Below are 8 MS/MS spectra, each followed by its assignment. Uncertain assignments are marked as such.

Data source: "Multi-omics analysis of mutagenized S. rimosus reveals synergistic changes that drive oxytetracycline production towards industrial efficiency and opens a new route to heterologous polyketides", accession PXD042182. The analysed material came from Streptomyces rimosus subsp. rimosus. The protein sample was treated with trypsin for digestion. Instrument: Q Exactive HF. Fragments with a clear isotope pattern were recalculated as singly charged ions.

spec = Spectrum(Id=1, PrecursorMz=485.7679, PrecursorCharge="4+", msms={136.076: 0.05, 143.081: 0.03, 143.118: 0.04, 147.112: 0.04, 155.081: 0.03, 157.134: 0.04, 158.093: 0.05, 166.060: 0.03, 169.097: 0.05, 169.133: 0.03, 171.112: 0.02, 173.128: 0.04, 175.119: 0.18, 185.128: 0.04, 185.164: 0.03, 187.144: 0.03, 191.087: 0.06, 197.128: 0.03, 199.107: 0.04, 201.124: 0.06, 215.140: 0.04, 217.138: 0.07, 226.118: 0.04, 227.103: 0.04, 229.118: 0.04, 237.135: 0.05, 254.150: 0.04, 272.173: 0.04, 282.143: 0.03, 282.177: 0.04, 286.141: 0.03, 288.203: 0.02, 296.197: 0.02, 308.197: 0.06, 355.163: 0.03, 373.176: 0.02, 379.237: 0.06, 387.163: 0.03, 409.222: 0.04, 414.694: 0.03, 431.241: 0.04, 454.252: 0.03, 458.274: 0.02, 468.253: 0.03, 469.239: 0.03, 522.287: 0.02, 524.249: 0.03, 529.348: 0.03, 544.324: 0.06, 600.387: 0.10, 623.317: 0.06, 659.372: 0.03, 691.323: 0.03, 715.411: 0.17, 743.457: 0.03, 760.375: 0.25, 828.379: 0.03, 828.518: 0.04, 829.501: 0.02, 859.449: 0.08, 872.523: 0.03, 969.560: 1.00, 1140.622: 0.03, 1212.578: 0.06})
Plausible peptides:
#1 VHPPLAQGPALVHVDAYR (99%)
Elemental formula: C89H138N26O23; Matched intensity: 29%; Order taken from the database: V1-H2, A6-G8, A10-L11, A16-Y17
Ions assigned:
- y_6, 760.375
- y_1, 175.119
- y_7, 859.449
- internal PPL, 308.197
- y_5, 623.317
- internal PPLA, 379.237
- b_5, 544.324
- imm(Y), 136.076
- y_1-NH3, 158.093
- b_2, 237.135
- y_3, 409.222
- internal GPA, 226.118
- b_4, 431.241
- y_4, 524.249
- y_10, 1140.622
- b_13²⁺, 659.372
- internal VDA, 286.141
- y_9²⁺, 522.287

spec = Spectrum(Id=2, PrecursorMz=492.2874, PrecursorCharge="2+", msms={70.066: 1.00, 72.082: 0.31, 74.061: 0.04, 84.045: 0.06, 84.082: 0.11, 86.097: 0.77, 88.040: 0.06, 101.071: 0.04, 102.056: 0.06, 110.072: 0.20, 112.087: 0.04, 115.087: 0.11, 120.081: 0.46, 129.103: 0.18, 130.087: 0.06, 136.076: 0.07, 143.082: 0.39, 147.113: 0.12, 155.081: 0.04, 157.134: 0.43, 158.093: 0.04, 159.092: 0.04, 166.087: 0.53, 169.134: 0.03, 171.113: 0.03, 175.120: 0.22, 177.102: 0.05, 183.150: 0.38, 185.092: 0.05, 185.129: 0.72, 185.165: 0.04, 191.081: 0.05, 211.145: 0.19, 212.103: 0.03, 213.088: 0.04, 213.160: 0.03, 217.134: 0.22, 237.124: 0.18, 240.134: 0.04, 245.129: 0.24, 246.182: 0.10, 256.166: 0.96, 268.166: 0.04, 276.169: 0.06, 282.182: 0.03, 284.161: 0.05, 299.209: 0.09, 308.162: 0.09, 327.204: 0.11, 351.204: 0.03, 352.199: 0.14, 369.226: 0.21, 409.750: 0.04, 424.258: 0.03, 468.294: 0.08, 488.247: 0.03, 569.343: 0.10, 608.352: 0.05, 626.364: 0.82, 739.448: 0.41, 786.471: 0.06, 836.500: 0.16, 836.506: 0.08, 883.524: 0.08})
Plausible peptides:
#1 FPIGTVPPR (99%)
Elemental formula: C47H74N12O11; Matched intensity: 53%; Order taken from the database: none
Ions assigned:
- imm(P), 70.066
- y_6, 626.364
- imm(L/I), 86.097
- imm(F), 120.081
- y_7, 739.448
- internal PI-CO, 183.150
- imm(V), 72.082
- b_2, 245.129
- y_1, 175.120
- a_2, 217.134
- y_3, 369.226
- internal PI, 211.145
- y_8, 836.500
- y_3-NH3, 352.199
- y_5, 569.343
- y_4, 468.294
- y_5-H2O²⁺, 276.169
- y_6-H2O, 608.352
- y_8-H2O²⁺, 409.750
- imm(T), 74.061
- y_1-NH3, 158.093
- imm(R-NH3), 112.087
- internal PIG, 268.166
- internal IG, 171.113

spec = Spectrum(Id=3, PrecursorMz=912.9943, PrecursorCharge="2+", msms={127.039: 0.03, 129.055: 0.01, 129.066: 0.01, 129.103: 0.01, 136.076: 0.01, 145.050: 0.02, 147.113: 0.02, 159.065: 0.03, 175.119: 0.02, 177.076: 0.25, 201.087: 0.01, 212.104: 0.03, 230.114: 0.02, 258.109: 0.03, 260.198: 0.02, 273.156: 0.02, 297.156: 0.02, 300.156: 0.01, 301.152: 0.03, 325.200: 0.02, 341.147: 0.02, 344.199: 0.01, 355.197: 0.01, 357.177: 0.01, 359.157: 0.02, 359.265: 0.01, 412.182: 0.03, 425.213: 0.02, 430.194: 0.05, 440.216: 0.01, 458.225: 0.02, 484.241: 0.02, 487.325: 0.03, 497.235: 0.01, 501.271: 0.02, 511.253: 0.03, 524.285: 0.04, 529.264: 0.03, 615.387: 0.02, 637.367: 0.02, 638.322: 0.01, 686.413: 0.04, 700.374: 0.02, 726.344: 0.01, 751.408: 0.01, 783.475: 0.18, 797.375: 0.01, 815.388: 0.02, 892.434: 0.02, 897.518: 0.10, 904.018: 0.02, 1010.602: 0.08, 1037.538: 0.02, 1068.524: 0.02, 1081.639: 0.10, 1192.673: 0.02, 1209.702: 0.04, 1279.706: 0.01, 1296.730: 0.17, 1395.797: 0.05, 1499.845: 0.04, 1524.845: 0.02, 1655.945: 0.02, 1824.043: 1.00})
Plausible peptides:
#1 ATGAEVSQALNPAQQVIK (99%)
Elemental formula: C78H133N23O27; Matched intensity: 44%; Order taken from the database: A1-G3, P12-A13
Ions assigned:
- y_7, 783.475
- y_12, 1296.730
- y_8, 897.518
- y_10, 1081.639
- y_9, 1010.602
- b_5, 430.194
- y_13, 1395.797
- internal PAQQV, 524.285
- y_11, 1209.702
- b_3-H2O, 212.104
- b_4, 301.152
- b_5-H2O, 412.182
- b_6, 529.264
- y_4, 487.325
- b_6-H2O, 511.253
- internal GAE, 258.109
- y_11-NH3, 1192.673
- y_5, 615.387
- b_3, 230.114
- internal PAQQ, 425.213
- internal TGAE, 359.157
- b_9, 815.388
- y_1, 147.113
- internal PAQ, 297.156
- a_6, 501.271
- a_4, 273.156
- internal PAQQVI, 637.367
- y_14, 1524.845
- y_2, 260.198
- b_8-H2O, 726.344
- y_12-NH3, 1279.706
- internal GAEV, 357.177
- y_1-H2O, 129.103
- b_9-H2O, 797.375
- y_3, 359.265
- internal AEV, 300.156

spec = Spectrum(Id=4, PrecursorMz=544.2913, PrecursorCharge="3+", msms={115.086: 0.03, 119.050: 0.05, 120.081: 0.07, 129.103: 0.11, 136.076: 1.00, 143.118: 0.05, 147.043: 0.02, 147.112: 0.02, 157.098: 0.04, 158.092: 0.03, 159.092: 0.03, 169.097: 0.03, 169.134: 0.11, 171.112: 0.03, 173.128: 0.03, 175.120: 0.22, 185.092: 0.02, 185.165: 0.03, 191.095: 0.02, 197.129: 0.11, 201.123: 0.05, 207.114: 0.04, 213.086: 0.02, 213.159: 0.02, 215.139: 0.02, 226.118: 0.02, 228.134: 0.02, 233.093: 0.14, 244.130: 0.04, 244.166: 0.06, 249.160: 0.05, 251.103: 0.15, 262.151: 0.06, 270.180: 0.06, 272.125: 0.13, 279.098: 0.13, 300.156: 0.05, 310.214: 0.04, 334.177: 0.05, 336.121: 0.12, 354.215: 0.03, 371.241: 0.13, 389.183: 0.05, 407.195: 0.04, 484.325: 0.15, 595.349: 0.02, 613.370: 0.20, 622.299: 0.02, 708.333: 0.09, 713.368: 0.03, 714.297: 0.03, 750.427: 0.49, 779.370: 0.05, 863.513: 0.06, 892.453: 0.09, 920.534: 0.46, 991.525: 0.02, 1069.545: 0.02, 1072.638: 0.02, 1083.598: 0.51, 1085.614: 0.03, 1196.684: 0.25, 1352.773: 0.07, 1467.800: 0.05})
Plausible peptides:
#1 YDGVLYGLHELPVR (99%)
Elemental formula: C76H115N19O21; Matched intensity: 78%; Order taken from the database: P12-V13
Ions assigned:
- imm(Y), 136.076
- y_9, 1083.598
- y_6, 750.427
- y_8, 920.534
- y_10, 1196.684
- y_1, 175.120
- y_5, 613.370
- y_4, 484.325
- a_2, 251.103
- b_2, 279.098
- internal DGV, 272.125
- y_3, 371.241
- b_3, 336.121
- internal GV-CO, 129.103
- internal PV-CO, 169.134
- internal PV, 197.129
- y_12, 1352.773
- y_7, 863.513
- internal GVL, 270.180
- internal LYG, 334.177
- internal GL-CO, 143.118
- y_13, 1467.800
- internal GV, 157.098
- internal LPV, 310.214
- internal GL, 171.112
- y_1-NH3, 158.092
- y_3-NH3, 354.215
- internal VL-CO, 185.165
- internal VL, 213.159

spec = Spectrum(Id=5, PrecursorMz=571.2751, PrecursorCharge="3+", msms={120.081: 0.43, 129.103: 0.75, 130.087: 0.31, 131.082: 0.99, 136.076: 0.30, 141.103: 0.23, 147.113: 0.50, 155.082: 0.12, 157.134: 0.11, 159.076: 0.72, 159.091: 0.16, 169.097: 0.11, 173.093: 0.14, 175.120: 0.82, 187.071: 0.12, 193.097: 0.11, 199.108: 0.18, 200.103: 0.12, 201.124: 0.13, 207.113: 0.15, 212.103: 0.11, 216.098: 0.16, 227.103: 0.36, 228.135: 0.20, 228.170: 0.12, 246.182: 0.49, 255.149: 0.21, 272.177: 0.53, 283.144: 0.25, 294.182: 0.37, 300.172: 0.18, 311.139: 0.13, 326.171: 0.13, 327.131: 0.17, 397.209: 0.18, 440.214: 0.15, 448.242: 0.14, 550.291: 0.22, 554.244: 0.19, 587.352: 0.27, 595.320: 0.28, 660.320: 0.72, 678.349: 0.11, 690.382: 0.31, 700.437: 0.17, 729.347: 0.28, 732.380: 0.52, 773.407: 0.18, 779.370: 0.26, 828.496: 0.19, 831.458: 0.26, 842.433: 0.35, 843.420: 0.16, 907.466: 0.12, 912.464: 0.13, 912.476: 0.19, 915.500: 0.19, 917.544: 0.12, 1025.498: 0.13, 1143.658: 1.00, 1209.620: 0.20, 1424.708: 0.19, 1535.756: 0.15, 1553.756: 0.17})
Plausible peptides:
#1 SAESQALDHLPDSDVK (99%)
Elemental formula: C71H114N20O29; Matched intensity: 34%; Order taken from the database: S1-A2, S4-Q5, A6-L7, D8-H9, P11-D12, S13-D14
Ions assigned:
- a_2, 131.082
- y_1-H2O, 129.103
- b_2, 159.076
- y_6, 660.320
- y_1, 147.113
- y_2, 246.182
- y_1-NH3, 130.087
- y_11, 1209.620
- y_13, 1424.708
- y_7, 773.407
- y_14, 1553.756
- y_14-H2O, 1535.756
- y_4, 448.242
- internal LPD, 326.171
- y_9, 1025.498
- y_2-H2O, 228.170

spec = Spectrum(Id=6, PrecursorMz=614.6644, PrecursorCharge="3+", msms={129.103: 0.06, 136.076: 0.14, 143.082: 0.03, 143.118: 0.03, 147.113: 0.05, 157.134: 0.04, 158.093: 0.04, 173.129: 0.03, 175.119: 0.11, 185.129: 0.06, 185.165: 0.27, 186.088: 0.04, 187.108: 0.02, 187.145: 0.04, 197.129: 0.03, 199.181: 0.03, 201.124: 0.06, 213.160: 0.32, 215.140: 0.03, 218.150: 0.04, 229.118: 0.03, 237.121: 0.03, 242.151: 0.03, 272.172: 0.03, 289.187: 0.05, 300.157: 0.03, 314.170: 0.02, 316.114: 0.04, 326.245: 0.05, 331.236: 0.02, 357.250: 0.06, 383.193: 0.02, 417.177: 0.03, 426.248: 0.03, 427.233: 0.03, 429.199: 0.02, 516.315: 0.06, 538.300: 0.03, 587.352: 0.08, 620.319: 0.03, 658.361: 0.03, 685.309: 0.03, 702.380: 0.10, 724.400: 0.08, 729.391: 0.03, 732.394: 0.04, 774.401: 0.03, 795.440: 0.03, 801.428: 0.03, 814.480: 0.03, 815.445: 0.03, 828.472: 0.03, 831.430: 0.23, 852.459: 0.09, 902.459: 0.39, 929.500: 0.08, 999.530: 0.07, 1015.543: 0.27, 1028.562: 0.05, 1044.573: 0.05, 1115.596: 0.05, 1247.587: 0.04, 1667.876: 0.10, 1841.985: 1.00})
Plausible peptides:
#1 GREQFRPVAPMVLADR (60%)
Ions assigned:
- prec, 1841.985
- y_1, 175.119
- b_15, 1667.876
- b_13-H2O²⁺, 732.394
- y_1-NH3, 158.093
- b_6, 774.401
- y_7, 801.428
- b_7-H2O²⁺, 427.233

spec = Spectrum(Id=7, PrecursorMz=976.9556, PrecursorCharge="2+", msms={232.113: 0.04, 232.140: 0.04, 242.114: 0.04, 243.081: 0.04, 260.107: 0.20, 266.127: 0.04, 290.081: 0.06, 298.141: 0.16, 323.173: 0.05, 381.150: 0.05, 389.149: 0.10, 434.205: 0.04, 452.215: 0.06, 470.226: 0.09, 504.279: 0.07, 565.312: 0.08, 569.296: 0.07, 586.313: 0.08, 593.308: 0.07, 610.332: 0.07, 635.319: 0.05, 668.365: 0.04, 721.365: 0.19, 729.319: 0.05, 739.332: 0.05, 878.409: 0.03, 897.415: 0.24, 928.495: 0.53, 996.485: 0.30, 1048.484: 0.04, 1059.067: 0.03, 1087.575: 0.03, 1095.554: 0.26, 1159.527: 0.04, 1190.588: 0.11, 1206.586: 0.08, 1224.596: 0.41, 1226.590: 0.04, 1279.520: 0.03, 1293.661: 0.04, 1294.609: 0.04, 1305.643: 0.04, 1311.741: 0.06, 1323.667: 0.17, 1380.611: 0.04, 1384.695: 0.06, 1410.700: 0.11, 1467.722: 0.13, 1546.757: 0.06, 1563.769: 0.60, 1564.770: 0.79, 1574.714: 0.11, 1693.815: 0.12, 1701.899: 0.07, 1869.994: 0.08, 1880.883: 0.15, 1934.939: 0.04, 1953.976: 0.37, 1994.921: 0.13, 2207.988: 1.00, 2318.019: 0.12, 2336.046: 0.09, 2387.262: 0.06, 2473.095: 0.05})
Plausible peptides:
#1 VC[+57.0215]EPGSVEVVDFMSIER (99%)
Elemental formula: C83H133N21O29S2; Matched intensity: 40%; Order taken from the database: V1-C2, D11-F12, S14-R17
Ions assigned:
- y_14, 1564.770
- y_10, 1224.596
- y_8, 996.485
- y_9, 1095.554
- y_7, 897.415
- b_2, 260.107
- y_11, 1323.667
- y_13, 1467.722
- y_15, 1693.815
- y_12, 1410.700
- b_3, 389.149
- internal PGSVE, 470.226
- y_10-H2O, 1206.586
- internal PGSVEV, 569.296
- y_4, 504.279
- y_14-H2O, 1546.757
- y_5, 635.319
- b_7, 729.319
- a_2, 232.113
- y_11-H2O, 1305.643
- internal PGS, 242.114

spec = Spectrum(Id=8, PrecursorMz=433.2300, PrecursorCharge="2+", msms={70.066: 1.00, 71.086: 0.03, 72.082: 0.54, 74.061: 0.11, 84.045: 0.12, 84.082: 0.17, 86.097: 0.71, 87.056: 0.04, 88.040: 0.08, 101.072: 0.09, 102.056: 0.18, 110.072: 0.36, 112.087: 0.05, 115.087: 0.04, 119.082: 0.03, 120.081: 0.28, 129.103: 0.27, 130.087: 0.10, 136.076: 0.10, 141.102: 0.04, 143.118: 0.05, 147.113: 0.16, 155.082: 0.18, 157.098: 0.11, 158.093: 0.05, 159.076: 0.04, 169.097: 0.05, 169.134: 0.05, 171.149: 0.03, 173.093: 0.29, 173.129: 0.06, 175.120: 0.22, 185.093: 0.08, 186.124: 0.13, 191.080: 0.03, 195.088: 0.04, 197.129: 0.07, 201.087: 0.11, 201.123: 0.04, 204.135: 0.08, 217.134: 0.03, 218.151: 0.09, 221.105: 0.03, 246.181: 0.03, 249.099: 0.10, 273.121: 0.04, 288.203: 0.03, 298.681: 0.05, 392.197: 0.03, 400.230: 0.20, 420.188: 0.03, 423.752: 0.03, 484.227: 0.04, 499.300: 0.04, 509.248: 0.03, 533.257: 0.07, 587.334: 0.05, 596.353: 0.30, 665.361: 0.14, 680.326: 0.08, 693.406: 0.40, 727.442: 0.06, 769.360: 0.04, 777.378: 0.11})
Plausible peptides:
#1 GDPPVPGAR (99%)
Elemental formula: C37H60N12O12; Matched intensity: 35%; Order taken from the database: G1-D2, P6-A8
Ions assigned:
- imm(P), 70.066
- imm(V), 72.082
- y_7, 693.406
- y_6, 596.353
- y_1, 175.120
- y_4, 400.230
- imm(D), 88.040
- imm(R-NH3), 112.087
- y_6²⁺, 298.681
- y_1-NH3, 158.093
- y_5, 499.300